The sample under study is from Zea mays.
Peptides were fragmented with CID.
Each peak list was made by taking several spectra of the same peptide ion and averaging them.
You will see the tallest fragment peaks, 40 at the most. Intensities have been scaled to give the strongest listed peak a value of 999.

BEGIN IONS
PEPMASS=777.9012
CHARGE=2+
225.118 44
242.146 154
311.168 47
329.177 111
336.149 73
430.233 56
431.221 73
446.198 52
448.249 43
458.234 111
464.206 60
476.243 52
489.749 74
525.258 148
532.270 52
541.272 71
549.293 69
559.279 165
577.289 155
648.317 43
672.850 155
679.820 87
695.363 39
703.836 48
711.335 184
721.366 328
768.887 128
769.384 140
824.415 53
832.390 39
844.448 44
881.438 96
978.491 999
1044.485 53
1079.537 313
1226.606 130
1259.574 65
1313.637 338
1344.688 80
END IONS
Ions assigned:
  225.118 b2-NH3
  242.146 b2
  311.168 b3-H2O
  329.177 b3
  336.149 int(SFT)
  448.249 a4
  458.234 b4-H2O
  464.206 int(QSFT)
  476.243 b4
  489.749 y8(2+)
  525.258 y4
  541.272 int(PGLWS)
  549.293 a5
  559.279 b5-H2O
  577.289 b5
  648.317 y11-H2O(2+)
  711.335 y5
  768.887 precursor-H2O(2+)
  769.384 precursor-NH3(2+)
  824.415 y6
  844.448 b8
  881.438 y7
  978.491 y8
  1079.537 y9
  1226.606 y10
  1313.637 y11
Candidates, best first: {"LQSFTPGLWSQYK": "99%"}
Residues the ladder does not order: L1-Q2, S10-K13